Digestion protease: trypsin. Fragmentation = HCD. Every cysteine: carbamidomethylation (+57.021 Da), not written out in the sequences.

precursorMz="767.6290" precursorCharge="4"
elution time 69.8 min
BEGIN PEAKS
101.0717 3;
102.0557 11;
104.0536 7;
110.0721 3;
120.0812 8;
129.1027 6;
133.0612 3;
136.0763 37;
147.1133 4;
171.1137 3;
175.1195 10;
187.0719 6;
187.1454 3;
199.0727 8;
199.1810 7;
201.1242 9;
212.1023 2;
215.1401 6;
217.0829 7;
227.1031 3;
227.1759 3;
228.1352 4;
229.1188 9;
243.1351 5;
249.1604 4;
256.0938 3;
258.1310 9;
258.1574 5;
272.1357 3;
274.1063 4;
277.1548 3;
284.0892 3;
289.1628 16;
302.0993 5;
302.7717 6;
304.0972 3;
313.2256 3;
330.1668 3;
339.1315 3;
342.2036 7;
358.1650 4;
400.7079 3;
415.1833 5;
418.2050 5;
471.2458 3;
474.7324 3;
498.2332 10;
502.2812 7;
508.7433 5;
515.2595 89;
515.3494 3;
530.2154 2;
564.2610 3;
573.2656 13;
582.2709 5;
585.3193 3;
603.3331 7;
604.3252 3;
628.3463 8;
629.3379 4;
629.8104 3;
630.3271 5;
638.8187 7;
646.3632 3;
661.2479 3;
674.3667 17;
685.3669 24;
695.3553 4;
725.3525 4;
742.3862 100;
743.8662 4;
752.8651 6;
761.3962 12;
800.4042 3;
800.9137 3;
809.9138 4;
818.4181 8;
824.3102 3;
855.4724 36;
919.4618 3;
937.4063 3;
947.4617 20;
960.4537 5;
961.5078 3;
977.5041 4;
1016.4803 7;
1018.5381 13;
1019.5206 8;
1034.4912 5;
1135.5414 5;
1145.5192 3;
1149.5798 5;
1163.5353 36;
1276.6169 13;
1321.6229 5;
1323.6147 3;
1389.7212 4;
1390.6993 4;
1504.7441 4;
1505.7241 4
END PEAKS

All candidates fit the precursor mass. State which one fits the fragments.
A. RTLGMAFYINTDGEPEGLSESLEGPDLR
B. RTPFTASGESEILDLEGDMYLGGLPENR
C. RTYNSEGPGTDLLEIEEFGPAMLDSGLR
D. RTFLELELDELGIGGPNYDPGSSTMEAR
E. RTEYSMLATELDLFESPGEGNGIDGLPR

Best fit: B

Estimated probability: 0.99
Fragment ions: y1 175.1195, y2 289.1628, y3 418.2050, y4 515.2595, y4++ 258.1310, y5 628.3463, y6 685.3669, y7 742.3862, y8 855.4724, y9 1018.5381, y10 1149.5798, y12 1321.6229, b2 258.1574, b4 502.2812, b5 603.3331, b6 674.3667, b7 761.3962, b8 818.4181, b9 947.4617, b10 1034.4912, b11 1163.5353, b11++ 582.2709, b12 1276.6169, b12++ 638.8187, b13 1389.7212, b13++ 695.3553, b14 1504.7441, b14++ 752.8651, y2-NH3 272.1357, y4-NH3 498.2332, y7-NH3 725.3525, b5-H2O 585.3193, b8-H2O 800.4042, b8-H2O++ 400.7079, b10-H2O 1016.4803, b10-H2O++ 508.7433, b11-H2O 1145.5192, b11-H2O++ 573.2656, b12-H2O++ 629.8104, b14-H2O++ 743.8662, a9 919.4618, a11 1135.5414, internal-LG 171.1137, internal-GE 187.0719, internal-ES-H2O 199.0727, internal-IL-CO 199.1810, internal-LD-CO 201.1242, internal-EI-CO 215.1401, internal-ES 217.0829, internal-PE 227.1031, internal-IL 227.1759, internal-LGG 228.1352, internal-LD 229.1188, internal-EI 243.1351, internal-YL-CO 249.1604, internal-SGE-H2O 256.0938, internal-SGE 274.1063, internal-YL 277.1548, internal-EGD-H2O 284.0892, internal-EGD 302.0993, internal-GDM 304.0972, internal-SEI 330.1668, internal-ILD 342.2036, internal-DLE 358.1650, internal-DLEG 415.1833, internal-EILD 471.2458, Imm-E 102.0557, Imm-M 104.0536, Imm-F 120.0812, Imm-Y 136.0763